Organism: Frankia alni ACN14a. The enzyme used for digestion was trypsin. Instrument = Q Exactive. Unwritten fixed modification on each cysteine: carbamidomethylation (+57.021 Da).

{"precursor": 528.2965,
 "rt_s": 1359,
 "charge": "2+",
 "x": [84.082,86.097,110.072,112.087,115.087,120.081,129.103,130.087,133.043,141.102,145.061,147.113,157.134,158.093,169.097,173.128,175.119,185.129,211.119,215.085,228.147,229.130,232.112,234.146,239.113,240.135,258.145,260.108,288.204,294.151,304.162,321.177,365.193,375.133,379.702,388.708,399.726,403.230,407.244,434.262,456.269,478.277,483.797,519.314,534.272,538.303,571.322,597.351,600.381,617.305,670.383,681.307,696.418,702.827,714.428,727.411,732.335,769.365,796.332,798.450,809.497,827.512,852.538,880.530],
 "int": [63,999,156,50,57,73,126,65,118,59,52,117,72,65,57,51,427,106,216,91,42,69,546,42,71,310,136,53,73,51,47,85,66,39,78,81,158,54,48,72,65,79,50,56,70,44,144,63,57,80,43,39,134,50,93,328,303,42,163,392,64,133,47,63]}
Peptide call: GSIAGVHLSSK
Match probability: 99%
Elemental formula: C45H78N14O15; Error: +1.3 ppm; Share of listed intensity explained: 46%; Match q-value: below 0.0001; Source protein: Serine/threonine specific protein phosphatase (pphA, Q0RB14); Position in protein: 336-346; Organism: Frankia alni; Neutral mass: 1054.578 Da; Order taken from the database: G1-S2
Labelled peaks:
m/z 84.082: Imm-K-NH3
m/z 86.097: Imm-L/I
m/z 110.072: Imm-H
m/z 129.103: y1-H2O
m/z 130.087: y1-NH3
m/z 145.061: b2
m/z 147.113: y1
m/z 157.134: internal-IA-CO
m/z 185.129: internal-IA
m/z 234.146: y2
m/z 240.135: b3-H2O
m/z 258.145: b3
m/z 321.177: y3
m/z 365.193: internal-AGVH
m/z 399.726: y8^2+
m/z 434.262: y4
m/z 456.269: y9^2+
m/z 571.322: y5
m/z 670.383: y6
m/z 727.411: y7
m/z 798.450: y8
Likely also present: ARLNAAVIAR, charge 2, m/z 527.83; its peaks: y1 175.119, b2 228.147, b6 597.351, y6 600.381, b7 696.418, y7 714.428, b8 809.497, y8 827.512